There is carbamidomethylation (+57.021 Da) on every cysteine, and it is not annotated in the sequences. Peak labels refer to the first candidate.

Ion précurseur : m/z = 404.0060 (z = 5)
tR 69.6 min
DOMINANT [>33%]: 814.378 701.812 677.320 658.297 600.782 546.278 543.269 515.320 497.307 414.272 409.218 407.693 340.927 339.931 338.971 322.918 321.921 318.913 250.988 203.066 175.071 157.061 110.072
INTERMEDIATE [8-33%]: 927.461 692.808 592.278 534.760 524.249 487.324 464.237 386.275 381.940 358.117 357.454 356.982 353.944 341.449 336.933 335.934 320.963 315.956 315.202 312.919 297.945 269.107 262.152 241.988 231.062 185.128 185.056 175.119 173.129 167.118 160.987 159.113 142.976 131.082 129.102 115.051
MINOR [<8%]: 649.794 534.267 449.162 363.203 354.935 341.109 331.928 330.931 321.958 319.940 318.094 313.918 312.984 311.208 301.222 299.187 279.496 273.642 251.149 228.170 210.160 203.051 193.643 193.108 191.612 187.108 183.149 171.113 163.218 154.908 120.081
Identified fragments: 175.119 = y1 | 262.152 = y2 | 409.218 = y3 | 546.278 = y4 | 273.642 = y4 2+ | 677.320 = y5 | 814.378 = y6 | 407.693 = y6 2+ | 927.461 = y7 | 464.237 = y7 2+ | 543.269 = y9 2+ | 600.782 = y10 2+ | 658.297 = y11 2+ | 701.812 = y12 2+ | 228.170 = b2 | 315.202 = b3 | 414.272 = b4 | 515.320 = b5 | 534.267 = y9-H2O 2+ | 534.760 = y9-NH3 2+ | 692.808 = y12-H2O 2+ | 210.160 = b2-H2O | 497.307 = b5-H2O | 299.187 = b6-NH3 2+ | 386.275 = a4 | 487.324 = a5 | 159.113 = int(VS-CO) | 175.071 = int(SD-CO) | 185.056 = int(SD-H2O) | 187.108 = int(VS) | 203.066 = int(SD) | 231.062 = int(DD) | 251.149 = int(LH) | 269.107 = int(HM) | 318.094 = int(SDD) | 110.072 = imm. H | 120.081 = imm. F
Top candidate: KVSVTVSDDGTLHMHFSR (99%)
Calculated monoisotopic mass: 2014.9895 Da
Intensity explained: 54%
Protein: RNA-binding protein NOB1 (NOB1, Q9ULX3)

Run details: This sample is of Homo sapiens origin. Digestion enzyme: trypsin. Ion dissociation was performed by HCD.